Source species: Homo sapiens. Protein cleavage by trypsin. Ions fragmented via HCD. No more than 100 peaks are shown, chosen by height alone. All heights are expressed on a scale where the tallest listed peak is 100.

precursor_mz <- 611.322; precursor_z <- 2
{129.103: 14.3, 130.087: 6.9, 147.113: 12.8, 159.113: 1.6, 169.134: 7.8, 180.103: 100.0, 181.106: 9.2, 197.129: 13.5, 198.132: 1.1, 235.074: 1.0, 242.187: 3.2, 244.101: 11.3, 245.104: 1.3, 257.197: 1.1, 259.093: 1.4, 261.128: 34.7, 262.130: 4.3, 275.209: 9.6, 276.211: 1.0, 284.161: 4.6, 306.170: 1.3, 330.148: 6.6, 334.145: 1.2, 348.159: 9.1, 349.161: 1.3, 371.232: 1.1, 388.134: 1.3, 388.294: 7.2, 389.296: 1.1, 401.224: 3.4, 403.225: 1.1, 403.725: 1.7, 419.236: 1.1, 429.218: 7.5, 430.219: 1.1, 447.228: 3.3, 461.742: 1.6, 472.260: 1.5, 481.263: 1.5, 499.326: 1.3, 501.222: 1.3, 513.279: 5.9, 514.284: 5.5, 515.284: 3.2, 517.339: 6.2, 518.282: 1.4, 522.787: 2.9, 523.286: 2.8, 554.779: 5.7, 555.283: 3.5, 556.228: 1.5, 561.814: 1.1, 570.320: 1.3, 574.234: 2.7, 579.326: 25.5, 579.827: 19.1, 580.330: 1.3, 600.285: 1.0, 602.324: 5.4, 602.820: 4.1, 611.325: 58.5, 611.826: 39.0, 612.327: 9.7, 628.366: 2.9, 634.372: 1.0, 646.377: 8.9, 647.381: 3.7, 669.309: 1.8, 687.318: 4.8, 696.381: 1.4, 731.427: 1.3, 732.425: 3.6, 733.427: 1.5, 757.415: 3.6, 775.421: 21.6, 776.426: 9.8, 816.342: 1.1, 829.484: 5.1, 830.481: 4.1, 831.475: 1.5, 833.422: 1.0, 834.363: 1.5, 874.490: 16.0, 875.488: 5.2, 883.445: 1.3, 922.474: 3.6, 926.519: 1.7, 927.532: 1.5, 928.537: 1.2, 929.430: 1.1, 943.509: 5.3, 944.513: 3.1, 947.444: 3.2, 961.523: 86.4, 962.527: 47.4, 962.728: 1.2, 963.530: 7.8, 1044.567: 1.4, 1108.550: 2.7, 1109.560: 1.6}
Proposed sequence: LM[+15.9949]SVEEELKK 90%
Modifications: oxidation on M2; Monoisotopic mass: 1220.6322 Da; Matched intensity: 74%; Protein's organism: Homo sapiens; Observed mass: 1220.629 Da; Residues the ladder does not order: none
Matched peaks: 129.10 -> y1-H2O | 130.09 -> y1-NH3 | 147.11 -> y1 | 197.13 -> b2-CH4SO | 198.13 -> b2-CH4SO 13C | 235.07 -> int. M[+15.9949]S | 242.19 -> int. LK | 257.20 -> y2-H2O | 259.09 -> int. EE | 261.13 -> b2 | 262.13 -> b2 13C | 275.21 -> y2 | 276.21 -> y2 13C | 284.16 -> b3-CH4SO | 330.15 -> b3-H2O | 334.15 -> int. M[+15.9949]SV | 348.16 -> b3 | 349.16 -> b3 13C | 371.23 -> int. ELK | 388.13 -> int. EEE | 388.29 -> y3 | 389.30 -> y3 13C | 419.24 -> a4 | 429.22 -> b4-H2O | 430.22 -> b4-H2O 13C | 447.23 -> b4 | 472.26 -> y8-H2O++ | 481.26 -> y8++ | 499.33 -> y4-H2O | 501.22 -> int. EEEL | 517.34 -> y4 | 522.79 -> y9-CH4SO++ | 523.29 -> y9-CH4SO++ 13C | 554.78 -> y9++ | 555.28 -> y9++ 13C | 579.33 -> prec-CH4SO++ | 579.83 -> prec-CH4SO++ 13C | 580.33 -> prec-CH4SO++ 13C2 | 602.32 -> prec-H2O++ | 602.82 -> prec-H2O++ 13C | 611.33 -> prec++ | 611.83 -> prec++ 13C | 612.33 -> prec++ 13C2 | 628.37 -> y5-H2O | 646.38 -> y5 | 647.38 -> y5 13C | 757.42 -> y6-H2O | 775.42 -> y6 | 776.43 -> y6 13C | 816.34 -> b7-H2O | 834.36 -> b7 | 874.49 -> y7 | 875.49 -> y7 13C | 883.45 -> b8-CH4SO | 929.43 -> b8-H2O | 943.51 -> y8-H2O | 944.51 -> y8-H2O 13C | 947.44 -> b8 | 961.52 -> y8 | 962.53 -> y8 13C | 963.53 -> y8 13C2 | 1044.57 -> y9-CH4SO | 1108.55 -> y9 | 1109.56 -> y9 13C